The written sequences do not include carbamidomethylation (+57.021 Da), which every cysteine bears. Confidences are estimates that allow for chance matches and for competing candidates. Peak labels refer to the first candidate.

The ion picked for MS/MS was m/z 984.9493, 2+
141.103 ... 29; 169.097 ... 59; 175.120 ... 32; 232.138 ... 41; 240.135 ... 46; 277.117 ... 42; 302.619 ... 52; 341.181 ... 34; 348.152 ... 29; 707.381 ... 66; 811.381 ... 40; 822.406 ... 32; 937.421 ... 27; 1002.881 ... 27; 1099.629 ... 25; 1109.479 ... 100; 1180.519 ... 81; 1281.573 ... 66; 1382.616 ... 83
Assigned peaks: 141.103 (internal AP-CO) | 169.097 (internal AP) | 175.120 (y1) | 232.138 (y2) | 240.135 (internal APA) | 277.117 (b2) | 341.181 (internal PAAT) | 348.152 (b3) | 707.381 (y7) | 811.381 (y17++) | 822.406 (y8) | 937.421 (y9) | 1109.479 (y11) | 1180.519 (y12) | 1281.573 (y13) | 1382.616 (y14)
Best candidate: FEAPAATTAGDDDGFATVGR
Match probability: 99%
Formula: C84H125N23O32
Precursor error: -1.0 ppm
Explained intensity: 89%
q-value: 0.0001
Taxon: Aspergillus brasiliensis
Measured neutral mass: 1967.884 Da
Stretches of unproven order: F1-E2, P4-A6, G10-D11, G14-V18

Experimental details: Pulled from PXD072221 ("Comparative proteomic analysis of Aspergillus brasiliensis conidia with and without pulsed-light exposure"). The sample was sourced from Aspergillus brasiliensis CBS 101740. Recorded for this sample: strain: CBS 101740; material: conidia; treatment: pulsed light; dose: 1.24 J/cm2. The peptides come from proteins digested with trypsin. Instrument: Q Exactive HF.